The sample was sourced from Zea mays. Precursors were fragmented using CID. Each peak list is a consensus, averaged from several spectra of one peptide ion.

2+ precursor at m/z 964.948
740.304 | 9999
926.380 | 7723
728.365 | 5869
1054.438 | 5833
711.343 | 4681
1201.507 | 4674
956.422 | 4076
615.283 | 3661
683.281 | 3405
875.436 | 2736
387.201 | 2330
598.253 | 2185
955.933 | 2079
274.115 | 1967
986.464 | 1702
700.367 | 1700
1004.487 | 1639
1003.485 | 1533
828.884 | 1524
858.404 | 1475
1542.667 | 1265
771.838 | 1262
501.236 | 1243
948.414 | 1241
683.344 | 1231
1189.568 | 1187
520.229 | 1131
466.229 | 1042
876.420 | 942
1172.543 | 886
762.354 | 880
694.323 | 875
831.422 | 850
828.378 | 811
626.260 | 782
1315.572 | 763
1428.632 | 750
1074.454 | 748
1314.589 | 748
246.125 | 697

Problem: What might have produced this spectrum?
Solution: C(cam)LINNLFQWGGC(cam)YQR, probability 0.99

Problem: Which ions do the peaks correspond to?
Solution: 466.229 = y3; 626.260 = y4; 683.281 = y5; 740.304 = y6; 926.380 = y7; 1054.438 = y8; 1201.507 = y9; 1314.589 = y10; 1428.632 = y11; 1542.667 = y12; 771.838 = y12 2+; 828.378 = y13 2+; 274.115 = b2; 387.201 = b3; 501.236 = b4; 615.283 = b5; 728.365 = b6; 875.436 = b7; 1003.485 = b8; 1189.568 = b9; 876.420 = y14-NH3 2+; 598.253 = b5-NH3; 711.343 = b6-NH3; 858.404 = b7-NH3; 986.464 = b8-NH3; 1172.543 = b9-NH3; 246.125 = a2; 700.367 = a6; 955.933 = precursor-H2O 2+; 956.422 = precursor-NH3 2+; 828.884 = y13 2+ 13C; 1004.487 = b8 13C; 1315.572 = y10 13C

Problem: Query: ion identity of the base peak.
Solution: m/z 740.304 = y6; the last 6 residues (GGCYQR), charge 1+.

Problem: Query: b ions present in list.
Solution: b2, b3, b4, b5, b6, b7, b8 and b9.

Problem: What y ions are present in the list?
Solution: y3, y4, y5, y6, y7, y8, y9, y10, y11, y12 and y13.

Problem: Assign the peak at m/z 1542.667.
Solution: Identity of m/z 1542.667: y12 - the last 12 residues (NNLFQWGGCYQR), charge 1+.